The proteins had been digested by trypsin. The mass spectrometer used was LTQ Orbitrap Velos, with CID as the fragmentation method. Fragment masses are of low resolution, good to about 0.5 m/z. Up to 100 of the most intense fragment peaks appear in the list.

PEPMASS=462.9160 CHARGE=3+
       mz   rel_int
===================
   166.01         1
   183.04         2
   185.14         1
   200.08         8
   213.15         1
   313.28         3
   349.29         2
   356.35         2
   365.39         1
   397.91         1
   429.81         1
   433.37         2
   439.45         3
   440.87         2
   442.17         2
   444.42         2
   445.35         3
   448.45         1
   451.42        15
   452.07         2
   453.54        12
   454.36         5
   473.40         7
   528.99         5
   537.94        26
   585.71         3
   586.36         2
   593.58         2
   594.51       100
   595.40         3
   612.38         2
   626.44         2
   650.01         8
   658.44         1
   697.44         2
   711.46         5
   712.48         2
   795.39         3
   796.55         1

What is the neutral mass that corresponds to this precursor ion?
Neutral mass = 3 × (m/z − 1.00728) = 1385.726 Da.

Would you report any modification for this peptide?
No, none to report.

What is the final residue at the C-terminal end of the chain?
That is arginine (R).

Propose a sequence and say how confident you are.
AQIESEKQNAIR (0.98)

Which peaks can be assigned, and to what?
183.04: b2-NH3; 200.08: b2; 313.28: b3; 439.45: y11^3+; 537.94: y9^2+; 594.51: y10^2+

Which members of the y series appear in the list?
y9, y10 and y11.